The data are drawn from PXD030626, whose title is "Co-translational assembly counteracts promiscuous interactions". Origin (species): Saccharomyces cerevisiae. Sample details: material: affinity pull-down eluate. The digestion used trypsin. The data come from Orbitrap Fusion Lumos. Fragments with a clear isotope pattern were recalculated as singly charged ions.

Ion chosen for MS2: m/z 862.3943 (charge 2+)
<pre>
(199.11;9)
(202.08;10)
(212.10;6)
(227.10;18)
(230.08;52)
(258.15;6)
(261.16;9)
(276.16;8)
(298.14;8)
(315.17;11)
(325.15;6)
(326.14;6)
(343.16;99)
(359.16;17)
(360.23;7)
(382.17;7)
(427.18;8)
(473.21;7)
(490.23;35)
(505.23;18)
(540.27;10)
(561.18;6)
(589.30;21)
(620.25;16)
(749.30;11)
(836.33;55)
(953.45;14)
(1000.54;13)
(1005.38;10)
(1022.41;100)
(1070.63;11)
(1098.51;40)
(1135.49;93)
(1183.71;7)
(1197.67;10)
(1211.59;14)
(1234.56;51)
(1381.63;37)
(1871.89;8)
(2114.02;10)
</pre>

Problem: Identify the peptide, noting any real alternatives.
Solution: NDLFVIWSEDNDEK (0.99)

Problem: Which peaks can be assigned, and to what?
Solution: 276.16 is y_2; 505.23 is y_4; 620.25 is y_5; 749.30 is y_6; 836.33 is y_7; 1022.41 is y_8; 1135.49 is y_9; 1234.56 is y_10; 1381.63 is y_11; 230.08 is b_2; 343.16 is b_3; 490.23 is b_4; 589.30 is b_5; 258.15 is y_2-H2O; 1005.38 is y_8-NH3; 325.15 is b_3-H2O; 326.14 is b_3-NH3; 473.21 is b_4-NH3; 202.08 is a_2; 315.17 is a_3; 261.16 is LF internal; 360.23 is LFV internal

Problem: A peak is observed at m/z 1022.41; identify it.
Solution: The signal at m/z 1022.41 is annotated y_8: the last 8 residues (WSEDNDEK), charge 1+.

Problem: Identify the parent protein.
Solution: DNA-directed RNA polymerase II subunit RPB1 (RPO21, P04050), residues 1222 to 1235.